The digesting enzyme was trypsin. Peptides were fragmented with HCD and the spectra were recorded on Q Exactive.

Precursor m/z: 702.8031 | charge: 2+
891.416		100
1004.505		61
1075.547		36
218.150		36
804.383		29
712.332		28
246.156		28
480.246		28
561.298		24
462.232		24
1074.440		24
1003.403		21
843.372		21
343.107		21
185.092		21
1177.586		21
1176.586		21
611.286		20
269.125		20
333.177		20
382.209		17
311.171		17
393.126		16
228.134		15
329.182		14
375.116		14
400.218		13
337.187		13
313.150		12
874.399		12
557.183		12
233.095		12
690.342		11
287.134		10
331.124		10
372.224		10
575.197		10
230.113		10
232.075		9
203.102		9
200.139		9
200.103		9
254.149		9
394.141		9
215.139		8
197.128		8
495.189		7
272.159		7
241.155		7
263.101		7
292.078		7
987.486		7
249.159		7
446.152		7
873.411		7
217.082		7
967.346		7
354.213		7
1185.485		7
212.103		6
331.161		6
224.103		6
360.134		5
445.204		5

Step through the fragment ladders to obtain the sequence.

For the precursor at m/z 702.8031 in charge state 2+, the neutral mass is 1403.592 Da.

The y series goes from the C-terminus, and its starting value is water plus a proton (19.018):
y2 218.150: +199.132 = a gap that fits A + K (order open)
y3 333.177: +115.027 = D
y4 480.246: +147.069 = F
y5 611.286: +131.040 = M
y6 712.332: +101.046 = T
y7 843.372: +131.040 = M
y8 1003.403: +160.031 = C(+57.02)
y9 1074.440: +71.037 = A
From the final y ion to the whole peptide (MH+): 330.16 = unidentified residues

The b series goes from the N-terminus, and its starting value is a proton (1.007):
b2 203.102: +202.095 = a gap that fits A + M, or T + T (order open)
b3 331.161: +128.059 = Q

Putting the steps together: [gap 202.095]QAC[Carbamidomethyl]MTMFD[gap 199.132]. This is not a full sequence.

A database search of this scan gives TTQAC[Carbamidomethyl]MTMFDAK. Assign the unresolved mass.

TT accounts for the 202.095 gap (calc. 202.095).
AK accounts for the 199.132 gap (calc. 199.132).
Calculated mass 1403.588 Da; observed 1403.592 Da.

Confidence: confident
Assignments: 218.150 -> y2 | 333.177 -> y3 | 480.246 -> y4 | 611.286 -> y5 | 712.332 -> y6 | 843.372 -> y7 | 1003.403 -> y8 | 1074.440 -> y9 | 203.102 -> b2 | 331.161 -> b3 | 200.139 -> y2-H2O | 462.232 -> y4-H2O | 185.092 -> b2-H2O | 313.150 -> b3-H2O | 360.134 -> internal-QAC[Carbamidomethyl] | 375.116 -> internal-C[Carbamidomethyl]MT-H2O | 393.126 -> internal-C[Carbamidomethyl]MT | 394.141 -> internal-MFD | 495.189 -> internal-TMFD
Looks chimeric with: GGITALSNEVSEAR, 2+, precursor 702.36. Ions: 228.134 -> b3 | 246.156 -> y2 | 329.182 -> b4 | 400.218 -> b5 | 561.298 -> y5 | 690.342 -> y6 | 804.383 -> y7 | 891.416 -> y8 | 1004.505 -> y9 | 1176.586 -> y11